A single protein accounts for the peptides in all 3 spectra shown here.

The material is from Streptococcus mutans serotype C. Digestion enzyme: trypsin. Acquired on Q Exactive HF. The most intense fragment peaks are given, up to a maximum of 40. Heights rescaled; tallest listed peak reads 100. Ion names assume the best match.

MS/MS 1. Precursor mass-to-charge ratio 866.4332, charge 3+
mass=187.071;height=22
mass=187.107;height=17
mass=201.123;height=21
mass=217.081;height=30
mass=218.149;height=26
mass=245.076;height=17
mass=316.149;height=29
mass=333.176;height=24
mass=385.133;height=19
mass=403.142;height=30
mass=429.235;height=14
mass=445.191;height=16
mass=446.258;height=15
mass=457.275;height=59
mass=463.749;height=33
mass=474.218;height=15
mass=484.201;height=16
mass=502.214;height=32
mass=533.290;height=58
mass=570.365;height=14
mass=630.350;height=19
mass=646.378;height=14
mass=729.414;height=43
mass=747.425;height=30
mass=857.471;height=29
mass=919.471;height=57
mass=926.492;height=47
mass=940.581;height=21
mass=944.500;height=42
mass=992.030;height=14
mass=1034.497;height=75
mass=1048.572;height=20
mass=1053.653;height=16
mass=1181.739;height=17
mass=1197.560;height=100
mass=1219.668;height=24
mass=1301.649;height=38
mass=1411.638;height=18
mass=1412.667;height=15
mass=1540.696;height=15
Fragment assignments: y2 = 218.149 | y3 = 333.176 | y4 = 446.258 | y5 = 533.290 | y6 = 646.378 | y7 = 747.425 | y9 = 919.471 | y10 = 1034.497 | y11 = 1197.560 | y13 = 1411.638 | y14 = 1540.696 | b6 = 630.350 | b7 = 729.414 | b8 = 857.471 | b8++ = 429.235 | b9 = 944.500 | b12 = 1301.649 | y2-NH3 = 201.123 | y3-NH3 = 316.149 | b9-H2O = 926.492 | b9-H2O++ = 463.749 | DA internal = 187.071 | SE internal = 217.081 | ED internal = 245.076 | SIED internal = 445.191
Proposed peptides:
#1 ATLKSEVQSIEDVYDGDTISLDAK	99%

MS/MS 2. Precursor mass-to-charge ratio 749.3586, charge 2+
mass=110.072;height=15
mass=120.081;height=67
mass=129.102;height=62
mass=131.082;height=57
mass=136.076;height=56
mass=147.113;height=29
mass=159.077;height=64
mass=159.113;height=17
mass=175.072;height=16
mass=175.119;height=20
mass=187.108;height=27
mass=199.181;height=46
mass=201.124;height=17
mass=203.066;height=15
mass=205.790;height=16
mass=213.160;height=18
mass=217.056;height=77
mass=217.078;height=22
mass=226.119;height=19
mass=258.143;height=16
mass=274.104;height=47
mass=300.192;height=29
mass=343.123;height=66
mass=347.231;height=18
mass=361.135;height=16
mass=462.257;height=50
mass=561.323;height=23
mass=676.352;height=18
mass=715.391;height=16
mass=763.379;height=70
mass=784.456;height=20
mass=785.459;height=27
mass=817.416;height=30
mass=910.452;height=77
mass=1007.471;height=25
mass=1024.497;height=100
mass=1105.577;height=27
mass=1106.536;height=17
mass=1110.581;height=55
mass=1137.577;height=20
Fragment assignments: y1 = 147.113 | y3 = 347.231 | y4 = 462.257 | y5 = 561.323 | y6 = 676.352 | y7 = 763.379 | y8 = 910.452 | y9 = 1024.497 | y10 = 1137.577 | b2 = 159.077 | b3 = 274.104 | b4 = 361.135 | y1-H2O = 129.102 | y9-NH3 = 1007.471 | b4-H2O = 343.123 | a2 = 131.082 | DS-CO internal = 175.072 | SI internal = 201.124 | DS internal = 203.066 | imm(F) = 120.081
Proposed peptides:
#1 SADSINFSDVDVTK	99%

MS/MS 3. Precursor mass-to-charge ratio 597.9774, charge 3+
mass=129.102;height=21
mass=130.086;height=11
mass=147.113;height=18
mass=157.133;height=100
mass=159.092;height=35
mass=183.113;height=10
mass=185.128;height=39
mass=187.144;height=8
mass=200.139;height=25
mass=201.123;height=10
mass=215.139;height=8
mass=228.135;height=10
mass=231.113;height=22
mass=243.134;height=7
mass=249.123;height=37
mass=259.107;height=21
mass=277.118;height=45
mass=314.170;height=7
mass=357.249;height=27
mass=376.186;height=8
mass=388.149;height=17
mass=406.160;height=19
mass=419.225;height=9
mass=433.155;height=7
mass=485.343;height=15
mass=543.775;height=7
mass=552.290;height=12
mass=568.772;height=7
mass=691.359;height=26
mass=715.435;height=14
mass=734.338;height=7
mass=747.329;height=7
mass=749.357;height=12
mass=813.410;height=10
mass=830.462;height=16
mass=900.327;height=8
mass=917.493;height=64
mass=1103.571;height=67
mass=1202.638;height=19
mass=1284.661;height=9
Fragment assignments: y1 = 147.113 | y3 = 357.249 | y4 = 485.343 | y6 = 715.435 | y7 = 830.462 | y8 = 917.493 | y9 = 1103.571 | y9++ = 552.290 | y10 = 1202.638 | b2 = 185.128 | b3 = 314.170 | y1-H2O = 129.102 | y1-NH3 = 130.086 | y9-NH3++ = 543.775 | a2 = 157.133 | LE-CO internal = 215.139 | LE internal = 243.134 | EF-CO internal = 249.123 | EF-H2O internal = 259.107 | EF internal = 277.118 | FEV internal = 376.186 | EFE-H2O internal = 388.149 | EFE internal = 406.160 | SDTE internal = 433.155 | imm(W) = 159.092
Proposed peptides:
#1 ALEFEVWSDTEKPIK	99%

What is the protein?
TcaA 4th domain-containing protein (IGS65_005415, A0AAX1JZY9).

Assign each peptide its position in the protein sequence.
ALEFEVWSDTEKPIK (197-211), ATLKSEVQSIEDVYDGDTISLDAK (383-406), SADSINFSDVDVTK (469-482).

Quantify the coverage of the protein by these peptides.
Covered: 53 of 566 residues = 9%.